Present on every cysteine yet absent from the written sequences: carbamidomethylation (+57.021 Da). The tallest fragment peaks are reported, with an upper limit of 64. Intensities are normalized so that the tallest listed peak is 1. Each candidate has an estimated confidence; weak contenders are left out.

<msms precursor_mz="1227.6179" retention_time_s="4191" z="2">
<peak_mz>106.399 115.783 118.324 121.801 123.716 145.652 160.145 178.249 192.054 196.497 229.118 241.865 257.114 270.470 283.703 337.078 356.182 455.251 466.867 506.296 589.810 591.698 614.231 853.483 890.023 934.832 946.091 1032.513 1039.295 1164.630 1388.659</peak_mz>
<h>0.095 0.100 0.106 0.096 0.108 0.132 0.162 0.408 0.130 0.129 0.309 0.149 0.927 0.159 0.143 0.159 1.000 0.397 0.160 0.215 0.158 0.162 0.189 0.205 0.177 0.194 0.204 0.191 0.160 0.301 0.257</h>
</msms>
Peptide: (+42.01)-DVVVVGINDLCPVDYLAYM(+15.99)LK [40%]
Observed mass: 2453.221 Da
Fragment ions: 229.118 -> a2, 257.114 -> b2, 356.182 -> b3, 455.251 -> b4, 506.296 -> y4-CH4SO, 853.483 -> y7-CH4SO, 1032.513 -> y8, 1164.630 -> y10-CH4SO, 1388.659 -> y11

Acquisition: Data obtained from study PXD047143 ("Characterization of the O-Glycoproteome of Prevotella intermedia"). Taxonomy: Prevotella intermedia ATCC 25611 = DSM 20706. Experimental condition: strain: ATCC 25611. The protease used was trypsin. The data come from Orbitrap Fusion Lumos.